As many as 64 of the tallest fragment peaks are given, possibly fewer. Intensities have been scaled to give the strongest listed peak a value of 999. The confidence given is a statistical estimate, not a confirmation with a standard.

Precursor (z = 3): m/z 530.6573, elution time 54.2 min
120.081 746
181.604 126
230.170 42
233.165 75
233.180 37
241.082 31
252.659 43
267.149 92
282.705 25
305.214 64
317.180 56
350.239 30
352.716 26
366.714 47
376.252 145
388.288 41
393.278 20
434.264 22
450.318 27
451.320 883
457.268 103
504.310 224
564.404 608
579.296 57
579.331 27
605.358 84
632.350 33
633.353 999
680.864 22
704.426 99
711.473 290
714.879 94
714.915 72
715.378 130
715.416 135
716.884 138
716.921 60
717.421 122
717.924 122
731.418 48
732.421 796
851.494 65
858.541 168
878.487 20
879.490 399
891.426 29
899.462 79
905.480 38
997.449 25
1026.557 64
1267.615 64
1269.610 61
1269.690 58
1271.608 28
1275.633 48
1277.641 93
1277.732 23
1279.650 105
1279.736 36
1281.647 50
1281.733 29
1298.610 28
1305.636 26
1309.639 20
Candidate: (tmtpro)-AQEVFFLK(tmtpro), near certain
Modifications: a TMTpro tag on the N-terminus and a TMTpro tag on K8
Molecular formula: C64[13C]14H122N12[15N]4O18
Theoretical neutral mass: 1588.9474 Da
Share of listed intensity explained: 67%
Backbone bonds with an ion: 7 of 7
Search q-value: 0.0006
From protein: Programmed cell death 6-interacting protein (Pdcd6ip, Q9WU78)
Neutral mass: 1588.950 Da
Order taken from the database: none
Peak annotations:
120.081 → immonium F
282.705 → y2^2+
305.214 → tag ion
376.252 → b1
451.320 → y1
504.310 → b2
564.404 → y2
605.358 → a3
633.353 → b3
704.426 → a4
711.473 → y3
732.421 → b4
851.494 → a5
858.541 → y4
879.490 → b5
1026.557 → b6

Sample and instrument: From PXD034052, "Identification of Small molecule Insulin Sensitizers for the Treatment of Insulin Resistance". The sample originates from Mus musculus. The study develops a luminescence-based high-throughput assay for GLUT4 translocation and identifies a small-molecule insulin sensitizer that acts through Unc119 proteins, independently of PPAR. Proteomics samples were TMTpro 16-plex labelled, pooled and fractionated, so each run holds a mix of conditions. Protease used: trypsin. Measured on Orbitrap Eclipse (HCD).